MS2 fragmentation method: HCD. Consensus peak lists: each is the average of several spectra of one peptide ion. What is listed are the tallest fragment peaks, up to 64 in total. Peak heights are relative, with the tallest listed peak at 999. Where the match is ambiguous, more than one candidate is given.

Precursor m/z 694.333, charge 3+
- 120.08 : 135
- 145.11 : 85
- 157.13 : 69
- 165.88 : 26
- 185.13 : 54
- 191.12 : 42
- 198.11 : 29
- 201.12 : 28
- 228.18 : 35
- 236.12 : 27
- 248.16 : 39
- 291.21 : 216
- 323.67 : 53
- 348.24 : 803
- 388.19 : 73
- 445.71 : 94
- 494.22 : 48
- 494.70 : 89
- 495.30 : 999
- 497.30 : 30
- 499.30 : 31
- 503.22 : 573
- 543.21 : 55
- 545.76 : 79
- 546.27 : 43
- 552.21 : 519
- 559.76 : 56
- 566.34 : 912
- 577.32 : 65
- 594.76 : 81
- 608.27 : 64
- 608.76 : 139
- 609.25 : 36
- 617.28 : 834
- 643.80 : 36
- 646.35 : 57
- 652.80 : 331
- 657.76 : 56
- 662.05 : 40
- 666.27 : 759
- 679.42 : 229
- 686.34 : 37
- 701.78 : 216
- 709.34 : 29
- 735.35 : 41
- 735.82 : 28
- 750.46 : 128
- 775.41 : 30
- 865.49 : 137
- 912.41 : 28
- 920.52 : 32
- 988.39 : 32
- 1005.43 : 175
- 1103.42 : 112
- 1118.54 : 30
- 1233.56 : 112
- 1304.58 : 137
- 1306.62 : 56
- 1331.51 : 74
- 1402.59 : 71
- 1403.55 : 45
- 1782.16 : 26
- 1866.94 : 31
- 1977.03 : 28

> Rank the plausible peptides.
- [iTRAQ4plex]-RFES[Phospho]EDDIDALAFGK[iTRAQ4plex] 0.99

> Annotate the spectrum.
120.08: Imm-F; 145.11: intact tag; 157.13: internal AL-CO; 185.13: internal AL; 248.16: y3^2; 291.21: y1; 323.67: b4-H3PO4^2; 348.24: y2; 388.19: b5-H3PO4^2; 445.71: b6-H3PO4^2; 494.70: b6^2; 495.30: y3; 503.22: b7-H3PO4^2; 543.21: b7-H2O^2; 552.21: b7^2; 559.76: b8-H3PO4^2; 566.34: y4; 577.32: b3; 617.28: b9-H3PO4^2; 646.35: b4-H3PO4; 652.80: b10-H3PO4^2; 666.27: b9^2; 679.42: y5; 701.78: b10^2; 709.34: b11-H3PO4^2; 750.46: y6; 865.49: y7; 988.39: b6; 1005.43: b7-H3PO4; 1103.42: b7; 1233.56: b9-H3PO4; 1304.58: b10-H3PO4; 1331.51: b9

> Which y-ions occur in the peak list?
y1, y2, y3, y4, y5, y6 and y7.

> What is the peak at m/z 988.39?
m/z 988.39 is identified as b6, representing the first 6 residues (RFESED), charge 1+.